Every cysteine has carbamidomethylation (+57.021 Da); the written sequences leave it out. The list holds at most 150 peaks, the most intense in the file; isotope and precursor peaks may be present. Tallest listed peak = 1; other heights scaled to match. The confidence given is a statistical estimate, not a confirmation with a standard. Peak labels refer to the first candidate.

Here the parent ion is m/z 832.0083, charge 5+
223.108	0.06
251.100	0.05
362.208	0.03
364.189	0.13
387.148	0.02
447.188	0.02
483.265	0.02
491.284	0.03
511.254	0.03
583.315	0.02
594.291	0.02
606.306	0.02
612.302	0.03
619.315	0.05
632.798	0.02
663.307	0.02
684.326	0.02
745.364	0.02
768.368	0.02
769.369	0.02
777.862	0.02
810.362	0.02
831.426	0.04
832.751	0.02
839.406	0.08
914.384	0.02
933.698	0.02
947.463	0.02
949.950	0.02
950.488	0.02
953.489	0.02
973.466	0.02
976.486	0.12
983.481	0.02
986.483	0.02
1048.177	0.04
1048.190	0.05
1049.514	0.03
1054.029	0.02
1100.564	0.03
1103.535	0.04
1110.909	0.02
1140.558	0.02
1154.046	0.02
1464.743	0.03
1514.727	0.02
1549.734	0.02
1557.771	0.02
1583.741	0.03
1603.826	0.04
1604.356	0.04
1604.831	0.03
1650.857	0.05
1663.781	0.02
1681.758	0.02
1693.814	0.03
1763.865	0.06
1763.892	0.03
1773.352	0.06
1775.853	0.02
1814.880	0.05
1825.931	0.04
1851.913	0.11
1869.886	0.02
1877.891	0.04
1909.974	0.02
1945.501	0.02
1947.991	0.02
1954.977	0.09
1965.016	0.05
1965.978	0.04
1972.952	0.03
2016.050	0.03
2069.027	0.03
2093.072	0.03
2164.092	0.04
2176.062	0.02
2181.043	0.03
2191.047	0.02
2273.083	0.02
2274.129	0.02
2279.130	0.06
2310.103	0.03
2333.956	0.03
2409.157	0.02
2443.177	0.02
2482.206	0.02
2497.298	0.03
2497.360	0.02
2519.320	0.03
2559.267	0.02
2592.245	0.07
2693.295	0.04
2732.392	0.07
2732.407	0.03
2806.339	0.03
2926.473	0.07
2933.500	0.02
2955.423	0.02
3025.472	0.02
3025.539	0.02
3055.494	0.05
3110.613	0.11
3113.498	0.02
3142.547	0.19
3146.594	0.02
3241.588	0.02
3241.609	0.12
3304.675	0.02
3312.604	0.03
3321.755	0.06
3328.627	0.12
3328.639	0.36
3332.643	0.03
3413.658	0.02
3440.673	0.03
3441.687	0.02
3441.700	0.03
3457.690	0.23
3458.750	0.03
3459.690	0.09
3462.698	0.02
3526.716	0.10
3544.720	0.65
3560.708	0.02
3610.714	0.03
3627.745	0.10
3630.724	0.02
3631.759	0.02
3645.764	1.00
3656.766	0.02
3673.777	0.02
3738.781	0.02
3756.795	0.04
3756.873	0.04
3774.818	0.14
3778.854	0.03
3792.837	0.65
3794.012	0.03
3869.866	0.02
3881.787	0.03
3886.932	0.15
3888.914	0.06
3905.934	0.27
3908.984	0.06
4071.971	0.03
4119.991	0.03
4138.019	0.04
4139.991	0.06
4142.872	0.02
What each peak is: 223.108 (a2) | 251.100 (b2) | 362.208 (int. LFT) | 364.189 (b3) | 483.265 (a4) | 491.284 (y4) | 511.254 (b4) | 594.291 (b5-H2O) | 606.306 (y5) | 612.302 (b5) | 619.315 (y10 2+) | 810.362 (b7-H2O) | 953.489 (y8) | 1048.177 (y28 3+) | 1100.564 (y9) | 1763.865 (y32-H2O 2+) | 1775.853 (b32 2+) | 1814.880 (y33-NH3 2+) | 1851.913 (y16) | 1877.891 (b17) | 1947.991 (y17-NH3) | 1965.016 (y17) | 2093.072 (y18) | 2191.047 (y19-NH3) | 2279.130 (y20) | 2732.392 (y24) | 2926.473 (y26) | 3055.494 (y27) | 3142.547 (y28) | 3241.609 (y29) | 3328.639 (y30) | 3440.673 (y31-NH3) | 3441.687 (y31-NH3 iso1) | 3441.700 (y31-NH3 iso1) | 3457.690 (y31) | 3526.716 (y32-H2O) | 3544.720 (y32) | 3627.745 (y33-H2O) | 3645.764 (y33) | 3774.818 (y34-H2O) | 3792.837 (y34) | 3888.914 (y35-NH3) | 3905.934 (y35)
Peptide call: SYLFTSESVSEGHPDKIADQISDALIDHFLAYDKESK
Confidence: 99%
Error: +2.2 ppm; Share of listed intensity explained: 60%; Source protein: S-adenosylmethionine synthase (metK, A0A3M7LEA7); Residues: 2-38; Taxon: Chryseobacterium nematophagum; Observed mass: 4155.005 Da

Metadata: Organism(s): Chryseobacterium nematophagum. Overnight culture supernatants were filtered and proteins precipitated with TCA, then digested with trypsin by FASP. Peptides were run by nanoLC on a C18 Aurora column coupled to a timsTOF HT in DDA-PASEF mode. Sample details: material: culture supernatant (secreted proteins); time: overnight culture; extract: TCA precipitation. The protein sample was treated with trypsin for digestion. Note that the instrument was timsTOF HT.